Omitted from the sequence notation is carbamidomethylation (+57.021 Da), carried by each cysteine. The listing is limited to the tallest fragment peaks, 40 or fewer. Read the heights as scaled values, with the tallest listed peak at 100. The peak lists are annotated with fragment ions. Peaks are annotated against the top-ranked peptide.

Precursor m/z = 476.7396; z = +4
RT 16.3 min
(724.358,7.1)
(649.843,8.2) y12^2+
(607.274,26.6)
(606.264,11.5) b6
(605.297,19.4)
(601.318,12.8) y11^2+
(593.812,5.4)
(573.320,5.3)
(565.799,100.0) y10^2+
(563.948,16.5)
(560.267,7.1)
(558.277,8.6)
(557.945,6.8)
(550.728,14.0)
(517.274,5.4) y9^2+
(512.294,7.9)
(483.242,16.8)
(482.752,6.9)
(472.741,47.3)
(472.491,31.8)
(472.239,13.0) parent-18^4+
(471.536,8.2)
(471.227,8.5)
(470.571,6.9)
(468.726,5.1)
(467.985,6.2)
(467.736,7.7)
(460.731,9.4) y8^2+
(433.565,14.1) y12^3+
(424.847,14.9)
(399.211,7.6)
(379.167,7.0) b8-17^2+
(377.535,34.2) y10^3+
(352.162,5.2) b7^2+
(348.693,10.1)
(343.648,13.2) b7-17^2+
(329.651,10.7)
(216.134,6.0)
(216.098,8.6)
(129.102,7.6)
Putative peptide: EHAPNGPAPLGQRSSETR
Confidence: 0.90
Other candidates: -
Molecular formula: C78H126N28O28
Calculated mass: 1902.9296 Da
Intensity explained: 41%
Bond coverage: 5 of 17
Measured neutral mass: 1902.929 Da
Order not fixed by the main ion series: E1-G6, G11-R18

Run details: Sample details: run type: standard. The technique used to fragment the peptides was HCD. Sample: chemically synthesised peptides.